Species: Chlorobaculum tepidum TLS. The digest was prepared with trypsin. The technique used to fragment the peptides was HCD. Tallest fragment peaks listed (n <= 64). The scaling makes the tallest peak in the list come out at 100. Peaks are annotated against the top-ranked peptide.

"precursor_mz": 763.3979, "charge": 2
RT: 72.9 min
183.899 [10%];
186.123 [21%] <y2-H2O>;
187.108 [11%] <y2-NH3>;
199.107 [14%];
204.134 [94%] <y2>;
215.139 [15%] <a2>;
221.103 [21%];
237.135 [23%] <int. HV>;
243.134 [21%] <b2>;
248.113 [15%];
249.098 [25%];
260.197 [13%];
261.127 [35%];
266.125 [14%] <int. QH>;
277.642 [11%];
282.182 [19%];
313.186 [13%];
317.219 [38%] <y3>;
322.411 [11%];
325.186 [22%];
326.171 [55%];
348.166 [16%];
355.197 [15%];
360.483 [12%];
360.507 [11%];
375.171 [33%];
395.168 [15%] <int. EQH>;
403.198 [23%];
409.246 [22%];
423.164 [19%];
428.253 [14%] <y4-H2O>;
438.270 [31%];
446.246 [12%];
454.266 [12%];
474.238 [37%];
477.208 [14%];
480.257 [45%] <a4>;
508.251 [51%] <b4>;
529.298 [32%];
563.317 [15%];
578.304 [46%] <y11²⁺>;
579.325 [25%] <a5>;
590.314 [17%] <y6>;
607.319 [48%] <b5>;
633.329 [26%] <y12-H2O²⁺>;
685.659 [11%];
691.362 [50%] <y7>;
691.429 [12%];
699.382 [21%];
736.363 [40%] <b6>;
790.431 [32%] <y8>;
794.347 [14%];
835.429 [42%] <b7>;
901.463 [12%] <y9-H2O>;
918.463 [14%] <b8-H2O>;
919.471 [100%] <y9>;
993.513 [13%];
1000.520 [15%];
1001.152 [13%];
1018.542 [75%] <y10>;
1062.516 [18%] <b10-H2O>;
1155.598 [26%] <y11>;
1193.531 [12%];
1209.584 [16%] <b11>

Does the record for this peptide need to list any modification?
No, none.

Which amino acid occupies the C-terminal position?
Lysine, symbol K.

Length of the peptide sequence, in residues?
Residues: 14.

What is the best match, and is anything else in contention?
#1 IEQHVEVTGSELGK (99%)